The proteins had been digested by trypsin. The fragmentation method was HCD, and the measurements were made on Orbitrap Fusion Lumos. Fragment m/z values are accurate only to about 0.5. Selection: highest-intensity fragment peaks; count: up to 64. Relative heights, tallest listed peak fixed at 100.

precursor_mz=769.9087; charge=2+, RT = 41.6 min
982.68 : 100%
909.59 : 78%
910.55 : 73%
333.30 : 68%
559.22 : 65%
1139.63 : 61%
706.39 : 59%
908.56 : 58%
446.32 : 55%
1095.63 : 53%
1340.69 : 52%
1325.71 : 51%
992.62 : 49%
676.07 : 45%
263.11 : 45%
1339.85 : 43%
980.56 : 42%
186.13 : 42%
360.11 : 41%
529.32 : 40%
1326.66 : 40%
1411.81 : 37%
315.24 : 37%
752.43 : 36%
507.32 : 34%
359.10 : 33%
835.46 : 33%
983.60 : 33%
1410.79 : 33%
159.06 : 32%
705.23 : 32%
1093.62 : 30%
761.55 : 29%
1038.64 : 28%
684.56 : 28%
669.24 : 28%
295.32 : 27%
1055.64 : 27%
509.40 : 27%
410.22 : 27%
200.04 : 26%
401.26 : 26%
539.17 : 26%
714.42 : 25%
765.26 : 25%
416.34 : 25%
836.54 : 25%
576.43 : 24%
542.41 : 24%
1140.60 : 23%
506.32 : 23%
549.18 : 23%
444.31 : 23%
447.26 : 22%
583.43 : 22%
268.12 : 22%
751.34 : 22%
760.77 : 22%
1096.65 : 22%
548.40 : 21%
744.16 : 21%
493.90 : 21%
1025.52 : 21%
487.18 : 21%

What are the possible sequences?
KADEIFEFLLGEK, very high

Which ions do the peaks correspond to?
- 200.04: b2
- 315.24: b3
- 333.30: y3
- 416.34: a4
- 444.31: b4
- 446.32: y4
- 447.26: y4 M+1
- 542.41: y5-NH3
- 548.40: y9++
- 559.22: y5
- 706.39: y6
- 760.77: precursor-H2O++
- 835.46: y7
- 980.56: b8
- 982.68: y8
- 983.60: y8 M+1
- 1093.62: b9
- 1095.63: y9
- 1096.65: y9 M+1
- 1339.85: y11
- 1410.79: y12

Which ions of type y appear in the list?
y3, y4, y5, y6, y7, y8, y9, y11 and y12.

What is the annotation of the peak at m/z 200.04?
m/z: 200.04 | Ion: b2 | Description: the first 2 residues (KA), charge 1+